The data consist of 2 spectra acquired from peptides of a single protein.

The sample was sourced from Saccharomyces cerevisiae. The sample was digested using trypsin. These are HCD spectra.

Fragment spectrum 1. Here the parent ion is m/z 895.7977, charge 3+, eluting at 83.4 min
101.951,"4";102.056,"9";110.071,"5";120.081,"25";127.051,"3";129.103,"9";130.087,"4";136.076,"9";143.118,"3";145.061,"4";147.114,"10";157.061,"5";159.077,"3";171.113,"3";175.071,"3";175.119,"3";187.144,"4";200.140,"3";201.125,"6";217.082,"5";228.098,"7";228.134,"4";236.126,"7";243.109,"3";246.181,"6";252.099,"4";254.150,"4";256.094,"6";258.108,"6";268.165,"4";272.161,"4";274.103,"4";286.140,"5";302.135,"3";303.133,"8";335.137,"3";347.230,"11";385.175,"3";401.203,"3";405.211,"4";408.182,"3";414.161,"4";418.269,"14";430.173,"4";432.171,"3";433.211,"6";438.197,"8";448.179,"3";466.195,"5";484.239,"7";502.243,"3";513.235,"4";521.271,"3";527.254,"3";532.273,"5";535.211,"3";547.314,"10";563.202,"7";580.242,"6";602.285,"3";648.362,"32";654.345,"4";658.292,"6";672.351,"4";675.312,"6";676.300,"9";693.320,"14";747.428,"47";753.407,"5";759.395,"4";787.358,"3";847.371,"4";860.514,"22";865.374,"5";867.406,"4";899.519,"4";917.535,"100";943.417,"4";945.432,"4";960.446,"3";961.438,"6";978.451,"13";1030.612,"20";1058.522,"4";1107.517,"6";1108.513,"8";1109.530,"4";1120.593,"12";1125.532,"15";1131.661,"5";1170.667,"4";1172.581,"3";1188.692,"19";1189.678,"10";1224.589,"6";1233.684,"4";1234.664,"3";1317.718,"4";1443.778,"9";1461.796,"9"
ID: SSAGYNLN[Deamidated]GLFVGSEGTLGIVTEATVK (prob. 0.95)
What each peak is: 147.11 -> y1 +K, 246.18 -> y2 +V, 347.23 -> y3 +T, 418.27 -> y4 +A, 547.31 -> y5 +E, 648.36 -> y6 +T, 747.43 -> y7 +V, 860.51 -> y8 +I, 917.54 -> y9 +G, 1030.61 -> y10 +L, 1131.66 -> y11 +T, 1188.69 -> y12 +G, 1317.72 -> y13 +E, 1461.80 -> y15 +GS, 175.07 -> b2 +SS, 303.13 -> b4 +AG, 466.20 -> b5 +Y, 580.24 -> b6 +N, 693.32 -> b7 +L, 865.37 -> b9 +N[Deamidated]G, 978.45 -> b10 +L, 1125.53 -> b11 +F, 1224.59 -> b12 +V, 129.10 -> y1-H2O, 130.09 -> y1-NH3, 201.13 -> y4-NH3(2+), 899.52 -> y9-H2O, 1170.67 -> y12-H2O, 1443.78 -> y15-H2O, 157.06 -> b2-H2O, 228.10 -> b3-H2O, 448.18 -> b5-H2O, 563.20 -> b6-NH3, 675.31 -> b7-H2O, 676.30 -> b7-NH3, 847.37 -> b9-H2O, 960.45 -> b10-H2O, 961.44 -> b10-NH3, 1107.52 -> b11-H2O, 1108.51 -> b11-NH3, 438.20 -> a5, 127.05 -> internal GS-H2O, 143.12 -> internal GL-CO, 145.06 -> internal GS, 159.08 -> internal SA, 171.11 -> internal GL, 200.14 -> internal NL-CO, 217.08 -> internal SE, 228.13 -> internal NL, 254.15 -> internal GTL-H2O, 256.09 -> internal GSE-H2O, 272.16 -> internal GTL, 274.10 -> internal GSE, 286.14 -> internal LN[Deamidated]G, 302.14 -> internal TEA, 335.14 -> internal GYN, 401.20 -> internal EGTL, 433.21 -> internal N[Deamidated]GLF, 102.06 -> imm E, 120.08 -> imm F, 136.08 -> imm Y

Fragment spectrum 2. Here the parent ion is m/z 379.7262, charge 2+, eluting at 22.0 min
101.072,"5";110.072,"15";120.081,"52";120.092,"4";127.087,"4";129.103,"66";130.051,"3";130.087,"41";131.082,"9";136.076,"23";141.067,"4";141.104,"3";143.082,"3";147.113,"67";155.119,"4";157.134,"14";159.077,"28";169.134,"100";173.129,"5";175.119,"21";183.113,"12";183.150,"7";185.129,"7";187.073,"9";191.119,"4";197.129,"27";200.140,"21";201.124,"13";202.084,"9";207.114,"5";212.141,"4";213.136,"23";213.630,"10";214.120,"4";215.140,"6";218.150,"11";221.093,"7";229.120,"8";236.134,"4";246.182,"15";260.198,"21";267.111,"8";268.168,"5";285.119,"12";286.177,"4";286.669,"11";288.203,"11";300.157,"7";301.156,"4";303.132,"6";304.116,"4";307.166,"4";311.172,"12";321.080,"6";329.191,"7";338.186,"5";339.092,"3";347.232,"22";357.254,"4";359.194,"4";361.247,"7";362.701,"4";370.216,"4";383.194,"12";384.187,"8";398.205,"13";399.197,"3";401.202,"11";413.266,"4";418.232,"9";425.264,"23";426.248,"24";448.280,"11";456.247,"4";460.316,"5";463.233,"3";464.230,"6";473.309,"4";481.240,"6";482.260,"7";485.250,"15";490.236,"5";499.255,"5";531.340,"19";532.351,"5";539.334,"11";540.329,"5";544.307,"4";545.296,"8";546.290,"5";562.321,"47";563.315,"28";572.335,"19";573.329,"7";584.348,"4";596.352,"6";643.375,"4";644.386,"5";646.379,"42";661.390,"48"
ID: PVNSTLK (prob. 0.99)
What each peak is: 147.11 -> y1 +K, 260.20 -> y2 +L, 361.25 -> y3 +T, 448.28 -> y4 +S, 562.32 -> y5 +N, 661.39 -> y6 +V, 197.13 -> b2 +PV, 311.17 -> b3 +N, 398.21 -> b4 +S, 499.26 -> b5 +T, 129.10 -> y1-H2O, 130.09 -> y1-NH3, 544.31 -> y5-H2O, 545.30 -> y5-NH3, 643.38 -> y6-H2O, 481.24 -> b5-H2O, 169.13 -> a2, 285.12 -> internal NST-H2O, 303.13 -> internal NST

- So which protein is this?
  D-lactate dehydrogenase [cytochrome] 1, mitochondrial (DLD1, P32891).

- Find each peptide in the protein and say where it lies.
  PVNSTLK (85-91), SSAGYNLNGLFVGSEGTLGIVTEATVK (297-323).

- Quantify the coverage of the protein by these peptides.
  Residue count: 34 covered of 587 total (6%).